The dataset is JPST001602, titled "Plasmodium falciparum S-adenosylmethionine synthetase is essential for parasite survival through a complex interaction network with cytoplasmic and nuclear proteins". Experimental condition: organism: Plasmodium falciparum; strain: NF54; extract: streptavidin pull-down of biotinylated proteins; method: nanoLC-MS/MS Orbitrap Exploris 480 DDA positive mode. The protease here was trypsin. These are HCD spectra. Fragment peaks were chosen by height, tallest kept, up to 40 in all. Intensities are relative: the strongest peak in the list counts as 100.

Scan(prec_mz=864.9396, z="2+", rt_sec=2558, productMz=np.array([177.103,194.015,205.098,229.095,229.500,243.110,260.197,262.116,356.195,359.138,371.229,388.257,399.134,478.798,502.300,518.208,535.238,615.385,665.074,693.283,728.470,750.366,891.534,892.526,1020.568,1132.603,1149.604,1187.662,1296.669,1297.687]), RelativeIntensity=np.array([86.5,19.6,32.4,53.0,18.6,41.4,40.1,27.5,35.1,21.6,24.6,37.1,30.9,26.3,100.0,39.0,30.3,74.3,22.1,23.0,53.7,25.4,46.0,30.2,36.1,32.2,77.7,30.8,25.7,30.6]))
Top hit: GFNNFEEYIINQLK
P(correct): 99%
Modified residues: none; Molecular formula: C80H117N19O24; Theoretical neutral mass: 1727.8519 Da; Precursor mass error: +7.4 ppm; Bonds covered: 9 of 13; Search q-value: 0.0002; Measured neutral mass: 1727.865 Da
Explained peaks: 502.30 (y4); 177.10 (a2); 1149.60 (y9); 615.39 (y5); 728.47 (y6); 229.10 (internal NN); 891.53 (y7); 243.11 (internal NQ); 260.20 (y2); 388.26 (y3); 1020.57 (y8); 356.20 (internal INQ); 205.10 (b2); 1132.60 (y9-NH3); 535.24 (internal EEYI); 371.23 (y3-NH3)